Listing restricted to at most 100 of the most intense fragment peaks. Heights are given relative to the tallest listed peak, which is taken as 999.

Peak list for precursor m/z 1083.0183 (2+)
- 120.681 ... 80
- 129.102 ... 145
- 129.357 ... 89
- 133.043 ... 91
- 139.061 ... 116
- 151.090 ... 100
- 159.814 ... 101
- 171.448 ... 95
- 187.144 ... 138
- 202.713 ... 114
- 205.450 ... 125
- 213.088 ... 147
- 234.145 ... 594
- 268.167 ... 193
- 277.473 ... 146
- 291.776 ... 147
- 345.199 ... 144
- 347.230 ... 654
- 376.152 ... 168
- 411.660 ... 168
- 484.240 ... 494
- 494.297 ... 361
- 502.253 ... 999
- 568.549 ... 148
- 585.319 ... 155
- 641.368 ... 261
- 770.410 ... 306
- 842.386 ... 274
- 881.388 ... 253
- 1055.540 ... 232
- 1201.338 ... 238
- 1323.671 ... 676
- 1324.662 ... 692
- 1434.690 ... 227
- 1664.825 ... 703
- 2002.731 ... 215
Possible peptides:
- LTATDPDQGPNGEVEFFLSK (90%)
Modifications: none; Calculated mass: 2164.0324 Da; Precursor mass error: -4.8 ppm; Intensity explained: 58%; Protein's organism: Homo sapiens
Identified fragments: 129.102 = y1-H2O; 187.144 = a2; 213.088 = int DP; 234.145 = y2; 268.167 = b3-H2O; 347.230 = y3; 484.240 = b5-H2O; 494.297 = y4; 502.253 = b5; 641.368 = y5; 770.410 = y6; 842.386 = b8; 1055.540 = y9; 1323.671 = y12; 1434.690 = y13-NH3

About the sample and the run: Origin (species): Homo sapiens. Proteins were proteolysed with trypsin. For these spectra the fragmentation method was HCD.